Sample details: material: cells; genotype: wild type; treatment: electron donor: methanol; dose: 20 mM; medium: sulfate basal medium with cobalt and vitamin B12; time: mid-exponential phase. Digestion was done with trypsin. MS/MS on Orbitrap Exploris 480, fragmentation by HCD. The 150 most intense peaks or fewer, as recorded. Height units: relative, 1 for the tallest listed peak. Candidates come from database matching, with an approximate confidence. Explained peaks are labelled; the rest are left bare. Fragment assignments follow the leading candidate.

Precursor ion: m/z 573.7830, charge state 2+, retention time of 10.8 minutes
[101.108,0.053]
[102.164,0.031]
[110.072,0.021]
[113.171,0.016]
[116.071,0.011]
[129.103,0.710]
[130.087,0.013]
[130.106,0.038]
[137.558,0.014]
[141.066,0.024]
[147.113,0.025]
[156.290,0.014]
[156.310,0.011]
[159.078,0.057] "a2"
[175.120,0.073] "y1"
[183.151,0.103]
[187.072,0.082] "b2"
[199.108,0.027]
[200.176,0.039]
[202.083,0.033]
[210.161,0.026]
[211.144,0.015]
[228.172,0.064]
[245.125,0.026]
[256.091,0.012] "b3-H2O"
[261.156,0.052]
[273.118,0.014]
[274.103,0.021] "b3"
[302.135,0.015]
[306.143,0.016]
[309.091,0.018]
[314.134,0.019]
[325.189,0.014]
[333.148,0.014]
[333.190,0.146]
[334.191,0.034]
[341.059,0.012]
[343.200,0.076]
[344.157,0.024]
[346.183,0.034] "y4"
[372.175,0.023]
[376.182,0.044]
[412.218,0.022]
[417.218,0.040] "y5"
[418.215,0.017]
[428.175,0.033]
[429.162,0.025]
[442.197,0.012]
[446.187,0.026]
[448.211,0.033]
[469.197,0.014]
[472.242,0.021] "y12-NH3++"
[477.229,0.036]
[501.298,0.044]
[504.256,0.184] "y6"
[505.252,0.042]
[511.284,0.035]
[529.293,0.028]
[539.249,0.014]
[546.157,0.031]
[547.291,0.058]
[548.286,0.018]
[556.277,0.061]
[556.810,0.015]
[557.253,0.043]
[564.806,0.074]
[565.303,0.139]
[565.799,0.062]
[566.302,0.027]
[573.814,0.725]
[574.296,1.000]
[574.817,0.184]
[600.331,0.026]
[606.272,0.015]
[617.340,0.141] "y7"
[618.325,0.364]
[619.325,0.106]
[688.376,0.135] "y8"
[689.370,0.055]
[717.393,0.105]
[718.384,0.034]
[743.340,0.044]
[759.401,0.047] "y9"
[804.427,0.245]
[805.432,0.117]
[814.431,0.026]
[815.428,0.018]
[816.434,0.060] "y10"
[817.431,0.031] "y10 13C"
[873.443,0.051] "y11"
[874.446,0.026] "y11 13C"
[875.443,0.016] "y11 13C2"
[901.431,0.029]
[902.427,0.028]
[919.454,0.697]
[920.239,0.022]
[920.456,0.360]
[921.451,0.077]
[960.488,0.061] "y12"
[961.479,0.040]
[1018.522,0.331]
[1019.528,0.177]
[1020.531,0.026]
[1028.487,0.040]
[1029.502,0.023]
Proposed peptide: GESGGAALSAGGGR (prob. 99%)
Modifications: none
Chemical formula: C44H75N17O19
Calculated mass: 1145.5425 Da
Error: +7.8 ppm
Explained intensity: 12%
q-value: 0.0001
From protein: Methyl-accepting chemotaxis protein (C3Y92_15340, A0A4P6HSY1)
Location: 718-731